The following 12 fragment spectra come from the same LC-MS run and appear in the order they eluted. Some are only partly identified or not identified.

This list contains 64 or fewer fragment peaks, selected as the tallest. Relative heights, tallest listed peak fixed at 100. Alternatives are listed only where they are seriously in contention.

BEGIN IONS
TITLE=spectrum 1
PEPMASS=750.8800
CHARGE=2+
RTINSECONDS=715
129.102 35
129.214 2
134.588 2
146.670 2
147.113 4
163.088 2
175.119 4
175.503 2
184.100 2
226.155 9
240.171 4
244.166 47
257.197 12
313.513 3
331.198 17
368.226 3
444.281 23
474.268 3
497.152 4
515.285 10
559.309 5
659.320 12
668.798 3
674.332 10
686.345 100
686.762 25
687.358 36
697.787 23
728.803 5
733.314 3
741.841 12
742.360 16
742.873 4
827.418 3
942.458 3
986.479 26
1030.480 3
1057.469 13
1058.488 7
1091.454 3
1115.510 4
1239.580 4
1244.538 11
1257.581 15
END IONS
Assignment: KKEEPSQN[Deamidated]DISPK
How sure: confident, 99%
Could also be: nothing close
Peak identities: 147.113 y1, 244.166 y2, 331.198 y3, 444.281 y4, 559.309 y5, 674.332 y6, 986.479 y9, 1115.510 y10, 257.197 b2, 515.285 b4, 827.418 b7, 942.458 b8, 1057.469 b9, 1257.581 b11, 129.102 y1-H2O, 226.155 y2-H2O, 240.171 b2-NH3, 368.226 b3-H2O, 1239.580 b11-H2O, 742.360 prec-NH3 2+

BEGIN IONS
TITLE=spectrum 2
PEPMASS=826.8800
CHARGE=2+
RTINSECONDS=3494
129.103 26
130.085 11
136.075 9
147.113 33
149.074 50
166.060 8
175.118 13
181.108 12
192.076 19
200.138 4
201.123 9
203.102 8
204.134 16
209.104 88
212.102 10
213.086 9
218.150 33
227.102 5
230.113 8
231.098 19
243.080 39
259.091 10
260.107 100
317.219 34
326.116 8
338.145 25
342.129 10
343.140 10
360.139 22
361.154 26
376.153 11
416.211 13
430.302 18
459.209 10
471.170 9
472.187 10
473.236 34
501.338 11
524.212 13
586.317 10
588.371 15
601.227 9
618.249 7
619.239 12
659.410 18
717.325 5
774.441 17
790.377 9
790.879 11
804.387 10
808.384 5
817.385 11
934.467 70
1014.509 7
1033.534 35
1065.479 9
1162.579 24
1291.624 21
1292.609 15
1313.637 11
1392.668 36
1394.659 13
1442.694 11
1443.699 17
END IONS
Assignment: MQTEEVC[Carbamidomethyl]DASAIVAK as its M+1 isotope
How sure: fairly confident, 90%
Could also be: nothing close
Peak identities: 147.113 y1, 218.150 y2, 317.219 y3, 430.302 y4, 501.338 y5, 588.371 y6, 659.410 y7, 774.441 y8, 934.467 y9, 1033.534 y10, 1162.579 y11, 1291.624 y12, 1392.668 y13, 260.107 b2, 361.154 b3, 619.239 b5, 129.103 y1-H2O, 130.085 y1-NH3, 200.138 y2-H2O, 201.123 y2-NH3, 243.080 b2-NH3, 343.140 b3-H2O, 472.187 b4-H2O, 601.227 b5-H2O, 817.385 prec-H2O 2+, 203.102 TE-CO internal, 212.102 QT-H2O internal, 213.086 TE-H2O internal, 230.113 QT internal, 231.098 TE internal, 259.091 EE internal, 342.129 TEE-H2O internal, 360.139 TEE internal, 459.209 TEEV internal

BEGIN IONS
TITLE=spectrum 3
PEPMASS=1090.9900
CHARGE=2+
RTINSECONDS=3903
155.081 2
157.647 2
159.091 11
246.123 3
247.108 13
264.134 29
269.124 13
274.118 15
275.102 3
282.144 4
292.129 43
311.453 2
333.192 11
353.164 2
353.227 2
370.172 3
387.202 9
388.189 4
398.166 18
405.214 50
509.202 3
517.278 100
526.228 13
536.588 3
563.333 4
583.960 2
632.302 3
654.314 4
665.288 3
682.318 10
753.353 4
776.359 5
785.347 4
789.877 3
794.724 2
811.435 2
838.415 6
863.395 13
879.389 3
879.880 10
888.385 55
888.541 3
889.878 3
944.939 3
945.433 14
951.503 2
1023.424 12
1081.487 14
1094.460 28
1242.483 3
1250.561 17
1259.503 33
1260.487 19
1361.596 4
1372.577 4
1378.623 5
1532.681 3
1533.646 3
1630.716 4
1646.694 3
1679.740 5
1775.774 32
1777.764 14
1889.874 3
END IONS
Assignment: QYLPGNEQGVAC[Carbamidomethyl]SGSDPSWK as its M+1 isotope
How sure: fairly confident, 90%
Could also be: nothing close
Peak identities: 333.192 y2, 517.278 y4, 632.302 y5, 776.359 y7, 863.395 y8, 1023.424 y9, 1094.460 y10, 1250.561 y12, 1378.623 y13, 1775.774 y17, 888.385 y17 2+, 944.939 y18 2+, 292.129 b2, 405.214 b3, 1361.596 y13-NH3, 879.389 y17-H2O 2+, 879.880 y17-NH3 2+, 274.118 b2-H2O, 275.102 b2-NH3, 387.202 b3-H2O, 388.189 b3-NH3, 785.347 b7-NH3, 1646.694 b16-NH3, 264.134 a2, 1081.487 prec-H2O 2+, 155.081 PG internal, 269.124 PGN internal, 398.166 PGNE internal, 526.228 PGNEQ internal, 159.091 imm. W, 945.433 y18 2+ 13C

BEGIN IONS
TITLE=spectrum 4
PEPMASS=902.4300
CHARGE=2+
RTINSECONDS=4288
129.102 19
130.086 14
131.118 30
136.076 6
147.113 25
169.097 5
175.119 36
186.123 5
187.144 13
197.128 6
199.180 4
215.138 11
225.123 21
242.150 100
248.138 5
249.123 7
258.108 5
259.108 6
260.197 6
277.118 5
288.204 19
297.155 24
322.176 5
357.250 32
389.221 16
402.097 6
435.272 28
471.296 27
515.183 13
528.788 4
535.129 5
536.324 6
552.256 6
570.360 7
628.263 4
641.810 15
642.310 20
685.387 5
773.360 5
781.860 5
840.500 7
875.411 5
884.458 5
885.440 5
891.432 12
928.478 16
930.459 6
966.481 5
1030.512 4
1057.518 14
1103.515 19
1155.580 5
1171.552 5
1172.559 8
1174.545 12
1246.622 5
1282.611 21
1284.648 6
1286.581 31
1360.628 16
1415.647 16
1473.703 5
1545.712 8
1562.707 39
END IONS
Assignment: IQFEN[Deamidated]NEDQDVNPLK
How sure: tentative, 50%
Could also be: IQFENN[Deamidated]EDQDVNPLK - tentative, 50%
Peak identities (best match): 147.113 y1, 260.197 y2, 357.250 y3, 471.296 y4, 570.360 y5, 685.387 y6, 928.478 y8, 1057.518 y9, 1171.552 y10, 1286.581 y11, 1415.647 y12, 1562.707 y13, 781.860 y13 2+, 242.150 b2, 389.221 b3, 129.102 y1-H2O, 130.086 y1-NH3, 225.123 b2-NH3, 249.123 FE-CO internal, 259.108 FE-H2O internal, 277.118 FE internal, 1172.559 y10 13C

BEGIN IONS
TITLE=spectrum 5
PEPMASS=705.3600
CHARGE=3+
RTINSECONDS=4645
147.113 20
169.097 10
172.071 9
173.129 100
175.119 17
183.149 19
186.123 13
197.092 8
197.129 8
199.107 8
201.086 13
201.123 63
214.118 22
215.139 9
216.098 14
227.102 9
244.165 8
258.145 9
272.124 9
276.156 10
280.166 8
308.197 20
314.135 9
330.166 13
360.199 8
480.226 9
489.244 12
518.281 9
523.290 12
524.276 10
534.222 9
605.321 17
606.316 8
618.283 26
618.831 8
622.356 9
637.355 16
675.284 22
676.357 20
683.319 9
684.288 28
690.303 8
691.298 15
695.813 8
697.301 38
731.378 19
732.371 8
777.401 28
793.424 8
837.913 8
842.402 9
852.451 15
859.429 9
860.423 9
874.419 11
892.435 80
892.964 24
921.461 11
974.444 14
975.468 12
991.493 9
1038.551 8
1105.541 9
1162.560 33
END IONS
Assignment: TVEPPISQVGNVDTASELEK as its M+1 isotope
How sure: fairly confident, 90%
Could also be: nothing close
Peak identities: 147.113 y1, 276.156 y2, 518.281 y4, 605.321 y5, 676.357 y6, 777.401 y7, 892.435 y8, 991.493 y9, 1105.541 y10, 1162.560 y11, 201.123 b2, 330.166 b3, 524.276 b5, 637.355 b6, 852.451 b8, 258.145 y2-H2O, 874.419 y8-H2O, 173.129 a2, 172.071 GN internal, 186.123 NV-CO internal, 199.107 EP-CO internal, 214.118 NV internal, 216.098 SQ internal, 227.102 EP internal, 308.197 PPI internal, 523.290 PPISQ internal, 622.356 PPISQV internal

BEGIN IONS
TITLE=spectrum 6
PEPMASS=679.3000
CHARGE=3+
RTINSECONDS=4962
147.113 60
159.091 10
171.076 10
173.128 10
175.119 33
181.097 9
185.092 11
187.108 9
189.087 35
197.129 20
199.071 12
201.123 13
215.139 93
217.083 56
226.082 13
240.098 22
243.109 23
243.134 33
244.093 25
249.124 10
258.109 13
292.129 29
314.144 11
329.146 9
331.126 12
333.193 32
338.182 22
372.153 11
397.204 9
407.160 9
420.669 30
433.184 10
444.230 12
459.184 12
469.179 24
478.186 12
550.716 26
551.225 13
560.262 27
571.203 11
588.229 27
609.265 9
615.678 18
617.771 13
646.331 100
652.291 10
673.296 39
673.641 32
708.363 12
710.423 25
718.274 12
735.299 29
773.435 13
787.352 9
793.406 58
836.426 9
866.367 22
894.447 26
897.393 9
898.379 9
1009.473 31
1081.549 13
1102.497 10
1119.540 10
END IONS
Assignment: SENQEFYQDTFGQQWK as its M+1 isotope
How sure: fairly confident, 90%
Could also be: nothing close
Peak identities: 147.113 y1, 333.193 y2, 646.331 y5, 793.406 y6, 397.204 y6 2+, 894.447 y7, 1009.473 y8, 217.083 b2, 331.126 b3, 459.184 b4, 588.229 b5, 735.299 b6, 444.230 y3-NH3, 560.262 y9-H2O 2+, 199.071 b2-H2O, 571.203 b5-NH3, 718.274 b6-NH3, 189.087 a2, 673.296 prec-NH3 3+, 226.082 EN-H2O internal, 240.098 QE-H2O internal, 243.109 NQ internal, 244.093 EN internal, 249.124 TF internal, 258.109 QE internal, 292.129 YQ internal, 314.144 GQQ internal, 372.153 ENQ internal, 407.160 YQD internal, 159.091 imm. W

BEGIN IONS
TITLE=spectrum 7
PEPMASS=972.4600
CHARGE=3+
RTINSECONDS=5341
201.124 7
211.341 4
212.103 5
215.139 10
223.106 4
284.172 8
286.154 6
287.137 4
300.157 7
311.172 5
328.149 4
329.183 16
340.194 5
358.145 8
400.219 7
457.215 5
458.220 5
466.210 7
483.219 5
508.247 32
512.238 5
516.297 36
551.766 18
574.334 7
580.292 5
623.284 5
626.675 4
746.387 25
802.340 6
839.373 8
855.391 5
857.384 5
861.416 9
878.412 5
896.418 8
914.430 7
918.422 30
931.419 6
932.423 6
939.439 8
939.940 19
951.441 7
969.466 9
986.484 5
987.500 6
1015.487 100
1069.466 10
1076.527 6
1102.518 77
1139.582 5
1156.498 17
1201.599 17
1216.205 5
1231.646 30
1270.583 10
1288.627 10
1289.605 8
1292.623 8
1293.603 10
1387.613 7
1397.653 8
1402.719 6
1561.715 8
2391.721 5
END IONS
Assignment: TLNAEGTDALGPNVDGTSVSPGDTEPMIR as its M+1 isotope
How sure: tentative, 60%
Could also be: TLNAEGTDALGPN[Deamidated]VDGTSVSPGDTEPMIR - doubtful, 30%
Peak identities (best match): 516.297 y4, 746.387 y6, 861.416 y7, 918.422 y8, 1015.487 y9, 508.247 y9 2+, 1102.518 y10, 551.766 y10 2+, 1201.599 y11, 1288.627 y12, 1561.715 y15, 1293.603 y26 2+, 215.139 b2, 329.183 b3, 400.219 b4, 986.484 b10, 311.172 b3-H2O, 512.238 b5-NH3, 855.391 b9-H2O, 969.466 b10-NH3, 212.103 PN internal, 300.157 DAL internal, 328.149 TEP internal, 358.145 EPM internal, 483.219 PNVDG internal

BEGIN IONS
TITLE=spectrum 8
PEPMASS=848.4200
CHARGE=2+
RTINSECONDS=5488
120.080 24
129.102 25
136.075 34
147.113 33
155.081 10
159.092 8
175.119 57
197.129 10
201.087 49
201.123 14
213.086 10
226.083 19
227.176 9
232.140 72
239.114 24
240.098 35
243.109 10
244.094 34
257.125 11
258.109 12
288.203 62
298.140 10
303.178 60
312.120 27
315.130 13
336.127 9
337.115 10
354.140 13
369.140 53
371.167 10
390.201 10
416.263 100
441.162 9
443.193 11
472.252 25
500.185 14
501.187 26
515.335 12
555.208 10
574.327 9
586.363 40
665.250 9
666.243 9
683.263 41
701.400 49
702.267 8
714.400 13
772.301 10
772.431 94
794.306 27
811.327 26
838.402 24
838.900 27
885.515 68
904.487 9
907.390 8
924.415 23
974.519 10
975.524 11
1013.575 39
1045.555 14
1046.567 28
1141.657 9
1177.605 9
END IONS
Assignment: [Gln->pyro-Glu]-QEAENQQLADAVLAGR
How sure: confident, 99%
Could also be: nothing close
Peak identities: 175.119 y1, 232.140 y2, 303.178 y3, 416.263 y4, 515.335 y5, 586.363 y6, 701.400 y7, 772.431 y8, 885.515 y9, 1013.575 y10, 312.120 b3, 441.162 b4, 555.208 b5, 683.263 b6, 811.327 b7, 924.415 b8, 665.250 b6-H2O, 666.243 b6-NH3, 794.306 b7-NH3, 907.390 b8-NH3, 213.086 a2, 201.087 EA internal, 226.083 EN-H2O internal, 243.109 NQ internal, 244.094 EN internal, 257.125 QQ internal, 258.109 ADA internal, 315.130 AEN internal, 371.167 NQQ internal

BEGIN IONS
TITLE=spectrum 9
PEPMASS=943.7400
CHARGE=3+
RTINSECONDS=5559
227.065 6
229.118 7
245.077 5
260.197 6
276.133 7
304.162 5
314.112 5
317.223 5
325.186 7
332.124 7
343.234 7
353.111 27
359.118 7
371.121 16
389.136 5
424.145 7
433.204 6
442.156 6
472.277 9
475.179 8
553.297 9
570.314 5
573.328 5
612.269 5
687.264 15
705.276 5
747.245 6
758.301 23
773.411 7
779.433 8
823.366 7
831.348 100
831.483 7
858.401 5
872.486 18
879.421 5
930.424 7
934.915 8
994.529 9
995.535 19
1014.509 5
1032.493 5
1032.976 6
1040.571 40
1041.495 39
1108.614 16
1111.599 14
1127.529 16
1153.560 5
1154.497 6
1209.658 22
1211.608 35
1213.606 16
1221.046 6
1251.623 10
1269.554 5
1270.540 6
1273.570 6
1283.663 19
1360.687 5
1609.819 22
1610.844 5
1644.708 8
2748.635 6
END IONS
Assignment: EDGSADGDPVQIDFIDSHVPGEDEER as its M+1 isotope
How sure: fairly confident, 90%
Could also be: nothing close
Peak identities: 304.162 y2, 433.204 y3, 831.348 y7, 930.424 y8, 1154.497 y10, 1269.554 y11, 1644.708 y14, 1041.495 y18 2+, 1127.529 y20 2+, 245.077 b2, 389.136 b4, 747.245 b8, 934.915 y16-NH3 2+, 1032.493 y18-H2O 2+, 1032.976 y18-NH3 2+, 227.065 b2-H2O, 371.121 b4-H2O, 442.156 b5-H2O, 325.186 PVQ internal, 359.118 ADGD internal, 553.297 PVQID internal

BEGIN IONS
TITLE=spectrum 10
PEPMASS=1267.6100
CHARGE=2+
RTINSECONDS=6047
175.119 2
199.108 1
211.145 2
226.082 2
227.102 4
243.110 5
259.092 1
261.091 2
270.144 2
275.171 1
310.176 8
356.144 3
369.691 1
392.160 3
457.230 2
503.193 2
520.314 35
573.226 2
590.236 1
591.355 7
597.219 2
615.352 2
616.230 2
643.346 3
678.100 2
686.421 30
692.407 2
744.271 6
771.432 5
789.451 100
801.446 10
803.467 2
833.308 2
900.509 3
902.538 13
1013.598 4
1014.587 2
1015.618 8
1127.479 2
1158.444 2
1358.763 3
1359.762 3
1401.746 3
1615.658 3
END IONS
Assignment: MENQSENNDIDEVIIPTAPLYK as its M+1 isotope
How sure: leaning, 75%
Could also be: MENQSENN[Deamidated]DIDEVIIPTAPLYK - doubtful, 10%
Peak identities (best match): 310.176 y2, 520.314 y4, 591.355 y5, 692.407 y6, 789.451 y7, 902.538 y8, 1015.618 y9, 1358.763 y12, 261.091 b2, 503.193 b4, 833.308 b7, 771.432 y7-H2O, 1158.444 b10-NH3, 199.108 PT internal, 211.145 IP internal, 243.110 NQ internal, 270.144 PTA internal, 457.230 IDEV internal, 643.346 PTAPLY internal, 1359.762 y12 13C

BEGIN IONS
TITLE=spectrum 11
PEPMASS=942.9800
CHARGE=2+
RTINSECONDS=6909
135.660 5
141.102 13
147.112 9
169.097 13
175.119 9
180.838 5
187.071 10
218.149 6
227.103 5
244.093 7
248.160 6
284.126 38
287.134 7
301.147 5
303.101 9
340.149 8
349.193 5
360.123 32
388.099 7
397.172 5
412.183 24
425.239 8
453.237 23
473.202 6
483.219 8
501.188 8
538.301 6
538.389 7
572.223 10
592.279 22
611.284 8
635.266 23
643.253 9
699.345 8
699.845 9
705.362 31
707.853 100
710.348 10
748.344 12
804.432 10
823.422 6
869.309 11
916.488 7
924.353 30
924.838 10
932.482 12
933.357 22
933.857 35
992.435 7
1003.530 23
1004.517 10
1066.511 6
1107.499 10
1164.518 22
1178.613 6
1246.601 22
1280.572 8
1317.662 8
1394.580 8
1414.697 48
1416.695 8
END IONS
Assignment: QDLLPADQAQVLNEMAK as its M+1 isotope
How sure: fairly confident, 90%
Could also be: nothing close
Peak identities: 147.112 y1, 218.149 y2, 349.193 y3, 592.279 y5, 705.362 y6, 804.432 y7, 932.482 y8, 1003.530 y9, 1246.601 y11, 1317.662 y12, 1414.697 y13, 707.853 y13 2+, 244.093 b2, 699.345 y13-NH3 2+, 340.149 b3-NH3, 453.237 b4-NH3, 284.126 PAD internal, 412.183 PADQ internal, 483.219 PADQA internal, 699.845 y13-NH3 2+ 13C

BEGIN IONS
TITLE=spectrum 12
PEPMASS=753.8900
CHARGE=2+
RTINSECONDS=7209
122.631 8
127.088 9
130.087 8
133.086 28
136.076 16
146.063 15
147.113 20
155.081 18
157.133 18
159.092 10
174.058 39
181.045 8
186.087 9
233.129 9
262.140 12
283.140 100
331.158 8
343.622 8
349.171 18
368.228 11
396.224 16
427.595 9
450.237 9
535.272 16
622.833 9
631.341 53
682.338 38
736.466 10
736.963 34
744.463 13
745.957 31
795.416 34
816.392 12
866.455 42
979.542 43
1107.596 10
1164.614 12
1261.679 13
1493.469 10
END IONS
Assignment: [Carbamyl]-MAPGQLALFSVSDK
How sure: confident, 99%
Could also be: nothing close
Peak identities: 147.113 y1, 262.140 y2, 349.171 y3, 535.272 y5, 682.338 y6, 795.416 y7, 866.455 y8, 979.542 y9, 1107.596 y10, 1164.614 y11, 1261.679 y12, 631.341 y12 2+, 130.087 y1-NH3, 331.158 y3-H2O, 622.833 y12-NH3 2+, 127.088 PG-CO internal, 155.081 PG internal, 186.087 GQ internal, 283.140 PGQ internal, 396.224 PGQL internal

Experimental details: organism=Homo sapiens. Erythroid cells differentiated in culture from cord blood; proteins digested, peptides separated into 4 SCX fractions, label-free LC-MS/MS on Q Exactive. Experimental condition: material: erythroid cells differentiated from umbilical cord blood; fraction: SCX fraction 2; method: label-free, Q Exactive. Digestion protease: trypsin. Which fragmentation method? HCD.